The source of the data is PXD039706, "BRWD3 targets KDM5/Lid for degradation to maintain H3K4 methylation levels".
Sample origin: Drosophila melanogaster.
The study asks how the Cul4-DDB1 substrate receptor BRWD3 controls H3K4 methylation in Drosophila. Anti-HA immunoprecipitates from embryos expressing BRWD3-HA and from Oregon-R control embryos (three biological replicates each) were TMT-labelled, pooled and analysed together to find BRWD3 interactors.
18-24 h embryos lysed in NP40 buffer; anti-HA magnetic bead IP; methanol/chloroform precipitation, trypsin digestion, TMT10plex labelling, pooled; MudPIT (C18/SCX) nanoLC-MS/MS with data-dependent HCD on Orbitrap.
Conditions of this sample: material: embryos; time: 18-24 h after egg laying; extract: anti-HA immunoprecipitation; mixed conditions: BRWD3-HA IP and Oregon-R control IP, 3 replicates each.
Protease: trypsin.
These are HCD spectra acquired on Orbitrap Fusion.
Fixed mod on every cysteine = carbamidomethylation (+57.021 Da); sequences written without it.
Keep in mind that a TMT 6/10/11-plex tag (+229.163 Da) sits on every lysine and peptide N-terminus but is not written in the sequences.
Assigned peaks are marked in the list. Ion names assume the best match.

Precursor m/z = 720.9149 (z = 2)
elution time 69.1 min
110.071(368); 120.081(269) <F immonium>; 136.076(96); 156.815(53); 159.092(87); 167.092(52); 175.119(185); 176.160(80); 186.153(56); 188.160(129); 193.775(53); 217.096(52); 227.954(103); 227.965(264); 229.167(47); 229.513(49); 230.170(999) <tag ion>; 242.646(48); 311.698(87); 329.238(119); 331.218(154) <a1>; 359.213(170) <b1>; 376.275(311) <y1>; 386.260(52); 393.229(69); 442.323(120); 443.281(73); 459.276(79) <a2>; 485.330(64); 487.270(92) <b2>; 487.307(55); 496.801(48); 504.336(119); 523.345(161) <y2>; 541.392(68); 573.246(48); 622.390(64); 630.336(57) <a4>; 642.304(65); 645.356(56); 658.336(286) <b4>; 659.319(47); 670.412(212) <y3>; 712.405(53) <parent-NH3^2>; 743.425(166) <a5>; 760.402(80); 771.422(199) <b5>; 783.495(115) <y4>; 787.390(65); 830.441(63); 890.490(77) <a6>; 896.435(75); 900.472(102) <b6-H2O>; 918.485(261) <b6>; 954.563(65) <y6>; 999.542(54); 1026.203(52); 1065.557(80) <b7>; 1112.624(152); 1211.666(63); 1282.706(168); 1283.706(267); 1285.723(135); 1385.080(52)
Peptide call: EQGNLFFK (confidence 0.99)
Modifications: only the fixed ones | Elemental formula: C62[13C]8H107N13[15N]2O17 | Calculated mass: 1439.8178 Da | Explained intensity: 49% | Bond coverage: 6 of 7 | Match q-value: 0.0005 | From protein: Stress-induced-phosphoprotein 1 (Stip1, Q9VPN5) | Residues: 315-322 | Order not shown by the fragments: G3-N4